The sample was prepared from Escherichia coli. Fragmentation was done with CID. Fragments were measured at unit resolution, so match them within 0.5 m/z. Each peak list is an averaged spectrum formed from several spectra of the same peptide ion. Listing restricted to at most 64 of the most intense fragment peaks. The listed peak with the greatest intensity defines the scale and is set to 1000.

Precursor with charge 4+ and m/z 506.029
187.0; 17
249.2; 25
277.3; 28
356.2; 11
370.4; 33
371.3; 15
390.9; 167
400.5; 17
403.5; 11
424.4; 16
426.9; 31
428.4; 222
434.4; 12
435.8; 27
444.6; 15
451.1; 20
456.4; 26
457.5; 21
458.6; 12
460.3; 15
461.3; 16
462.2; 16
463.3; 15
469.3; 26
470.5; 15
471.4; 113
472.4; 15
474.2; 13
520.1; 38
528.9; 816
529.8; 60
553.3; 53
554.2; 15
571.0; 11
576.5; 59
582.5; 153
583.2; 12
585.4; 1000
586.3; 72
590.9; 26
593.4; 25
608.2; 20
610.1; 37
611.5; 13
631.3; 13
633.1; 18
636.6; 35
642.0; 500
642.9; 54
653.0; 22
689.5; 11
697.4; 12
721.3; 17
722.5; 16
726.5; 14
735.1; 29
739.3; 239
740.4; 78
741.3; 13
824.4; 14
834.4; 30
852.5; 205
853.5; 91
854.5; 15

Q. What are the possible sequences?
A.
#1 LYFEGELIDAATNKPVIK, firm

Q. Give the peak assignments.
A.
a2: 249.2
y11+++: 390.9
y12+++: 428.4
y8++: 435.8
y4: 456.4
y9++ or y13+++: 471.4
y10++: 528.9
b4: 553.3
b4 isotope: 554.2
y16+++: 582.5
y11++: 585.4
y12++: 642.0
y14++: 735.1
b6: 739.3
b6 isotope: 740.4
b7-H2O: 834.4
b7: 852.5
b7 isotope: 853.5

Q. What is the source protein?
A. Uncharacterized lipoprotein YdcL (ydcL, P64451), residues 164 to 181.

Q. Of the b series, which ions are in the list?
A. b4, b6 and b7.

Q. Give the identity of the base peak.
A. That's y11++ at m/z 585.4, in other words the last 11 residues (IDAATNKPVIK), charge 2+.